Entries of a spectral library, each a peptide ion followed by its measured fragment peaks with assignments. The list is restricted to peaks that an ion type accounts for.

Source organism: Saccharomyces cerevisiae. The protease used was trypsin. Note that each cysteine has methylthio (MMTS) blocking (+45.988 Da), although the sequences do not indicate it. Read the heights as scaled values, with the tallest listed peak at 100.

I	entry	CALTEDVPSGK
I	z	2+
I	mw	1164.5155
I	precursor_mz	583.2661
m=102.055 h=20 imm(E);
m=129.103 h=30 y1-H2O;
m=130.087 h=15 y1-NH3;
m=147.113 h=23 y1;
m=193.047 h=41 a2;
m=204.135 h=10 y2;
m=221.042 h=44 b2;
m=388.221 h=100 y4;
m=487.290 h=20 y5;
m=602.317 h=12 y6;
m=731.356 h=20 y7;
m=832.404 h=30 y8
How sure: 0.99